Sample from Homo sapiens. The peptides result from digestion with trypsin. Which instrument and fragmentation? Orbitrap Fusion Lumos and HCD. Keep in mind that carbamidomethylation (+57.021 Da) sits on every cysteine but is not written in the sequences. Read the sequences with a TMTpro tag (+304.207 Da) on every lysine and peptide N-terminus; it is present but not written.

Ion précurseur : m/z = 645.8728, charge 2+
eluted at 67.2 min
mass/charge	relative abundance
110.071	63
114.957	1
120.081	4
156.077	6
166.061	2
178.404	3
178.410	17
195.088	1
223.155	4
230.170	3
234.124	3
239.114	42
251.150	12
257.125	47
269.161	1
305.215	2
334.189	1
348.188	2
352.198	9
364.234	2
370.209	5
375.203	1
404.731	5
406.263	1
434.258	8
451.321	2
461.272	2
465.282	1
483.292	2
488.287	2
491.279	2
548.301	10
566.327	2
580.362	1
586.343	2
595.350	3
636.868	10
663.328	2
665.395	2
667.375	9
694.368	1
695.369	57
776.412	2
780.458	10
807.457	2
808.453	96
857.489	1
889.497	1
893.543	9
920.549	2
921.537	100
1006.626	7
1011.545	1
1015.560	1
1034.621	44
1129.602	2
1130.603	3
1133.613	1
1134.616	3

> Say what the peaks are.
110.071 immonium H, 120.081 immonium F, 223.155 internal-LH-CO, 239.114 y(2)-H2O, 251.150 internal-LH, 257.125 y(2), 305.215 tag ion, 352.198 y(3)-H2O, 364.234 internal-LLH, 370.209 y(3), 375.203 internal-GGFL, 406.263 a(1), 434.258 b(1), 465.282 y(4)-H2O, 483.292 y(4), 491.279 b(2), 548.301 b(3), 586.343 b(8)++, 636.868 precursor-H2O++, 667.375 a(4), 695.369 b(4), 780.458 a(5), 808.453 b(5), 857.489 y(8), 893.543 a(6), 921.537 b(6), 1006.626 a(7), 1034.621 b(7)

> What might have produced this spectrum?
EGGFLLLHT
Probability: 99%
Runners-up: none

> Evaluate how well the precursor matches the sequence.
From the calculated m/z, 645.8725, an error of +0.5 ppm follows.